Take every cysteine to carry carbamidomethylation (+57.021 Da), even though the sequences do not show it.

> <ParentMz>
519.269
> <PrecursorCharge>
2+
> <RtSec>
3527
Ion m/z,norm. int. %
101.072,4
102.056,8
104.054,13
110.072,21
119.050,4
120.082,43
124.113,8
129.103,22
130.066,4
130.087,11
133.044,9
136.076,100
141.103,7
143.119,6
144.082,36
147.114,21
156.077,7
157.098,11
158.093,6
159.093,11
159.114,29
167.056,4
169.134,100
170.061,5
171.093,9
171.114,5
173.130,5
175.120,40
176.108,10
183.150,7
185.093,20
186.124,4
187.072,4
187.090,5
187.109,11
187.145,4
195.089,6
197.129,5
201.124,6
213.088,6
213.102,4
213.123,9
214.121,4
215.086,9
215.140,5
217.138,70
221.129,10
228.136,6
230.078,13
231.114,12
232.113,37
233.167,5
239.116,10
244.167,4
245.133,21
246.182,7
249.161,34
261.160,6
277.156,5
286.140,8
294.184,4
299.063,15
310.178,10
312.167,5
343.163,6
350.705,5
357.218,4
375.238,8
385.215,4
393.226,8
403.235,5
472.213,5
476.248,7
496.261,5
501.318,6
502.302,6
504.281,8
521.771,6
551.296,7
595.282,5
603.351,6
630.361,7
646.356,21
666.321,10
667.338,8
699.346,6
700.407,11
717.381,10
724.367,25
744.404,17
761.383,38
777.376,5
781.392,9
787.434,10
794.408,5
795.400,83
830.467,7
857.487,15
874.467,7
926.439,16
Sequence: YLDGLTAER [moderate]
Neutral mass: 1036.523 Da
Peak annotations:
102.056 E immonium
136.076 Y immonium
158.093 y(1)-NH3
175.120 y(1)
249.161 a(2)
277.156 b(2)
476.248 y(4)
646.356 y(6)
761.383 y(7)
874.467 y(8)
Probably mixed in: FTSPTVLDR, charge 2, m/z 518.28; its peaks: y(3) 403.235, y(4) 502.302, y(5) 603.351, y(6) 700.407, y(7) 787.434

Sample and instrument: Sample from Candida albicans. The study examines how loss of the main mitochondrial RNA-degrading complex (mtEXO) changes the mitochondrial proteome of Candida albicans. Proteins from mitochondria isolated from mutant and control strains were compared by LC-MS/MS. Conditions of this sample: material: isolated mitochondria; extract: FASP trypsin digest. enzyme=trypsin. Note that the data were acquired on LTQ Orbitrap Elite with HCD fragmentation.